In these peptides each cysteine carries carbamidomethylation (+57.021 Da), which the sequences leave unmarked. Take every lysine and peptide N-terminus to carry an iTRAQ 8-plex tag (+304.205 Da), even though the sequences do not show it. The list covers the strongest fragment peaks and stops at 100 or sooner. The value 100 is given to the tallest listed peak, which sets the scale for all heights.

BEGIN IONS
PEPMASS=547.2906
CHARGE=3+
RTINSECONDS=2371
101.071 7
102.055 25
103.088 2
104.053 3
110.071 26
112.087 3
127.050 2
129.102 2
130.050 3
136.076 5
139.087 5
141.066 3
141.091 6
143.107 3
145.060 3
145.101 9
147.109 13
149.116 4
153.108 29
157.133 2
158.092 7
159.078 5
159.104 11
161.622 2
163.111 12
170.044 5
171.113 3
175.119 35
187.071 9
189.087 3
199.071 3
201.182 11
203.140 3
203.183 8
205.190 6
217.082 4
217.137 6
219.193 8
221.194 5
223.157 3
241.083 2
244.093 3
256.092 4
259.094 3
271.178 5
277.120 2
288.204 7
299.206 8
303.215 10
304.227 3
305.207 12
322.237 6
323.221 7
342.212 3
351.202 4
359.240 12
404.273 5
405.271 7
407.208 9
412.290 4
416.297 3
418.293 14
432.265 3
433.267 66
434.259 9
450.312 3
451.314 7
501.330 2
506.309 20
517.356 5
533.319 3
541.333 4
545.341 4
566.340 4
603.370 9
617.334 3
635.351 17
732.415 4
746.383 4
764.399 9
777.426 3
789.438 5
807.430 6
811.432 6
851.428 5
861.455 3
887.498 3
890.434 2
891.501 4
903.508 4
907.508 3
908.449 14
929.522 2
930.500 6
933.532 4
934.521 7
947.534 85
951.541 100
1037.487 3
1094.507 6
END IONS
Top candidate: QLGEGSEEFALR (prob. 99%)
Elemental formula: C64[13C]7H114N19[15N]O24
Mass error: -1.2 ppm
Explained intensity: 32%
Bonds covered: 11 of 11
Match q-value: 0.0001
Measured neutral mass: 1638.850 Da
Residues the ladder does not order: none
Assigned peaks:
433.267: b1
175.119: y1
102.055: immonium E
506.309: y4
635.351: y5
908.449: y8
359.240: y3
603.370: b3
764.399: y6
405.271: a1
158.092: y1-NH3
101.071: immonium Q
288.204: y2
1094.507: y10
271.178: y2-NH3
851.428: y7
789.438: b5
732.415: b4
746.383: y6-H2O
112.087: immonium R-NH3
1037.487: y9
244.093: int GEG
342.212: y3-NH3
617.334: y5-H2O
890.434: y8-H2O

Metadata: Source organism: Capra hircus. Experimental condition: strain: Anhui white goat; material: ovary; itraq mix: prepubertal and pubertal ovaries. The proteins were cleaved with trypsin. The mass spectrometer was Q Exactive HF.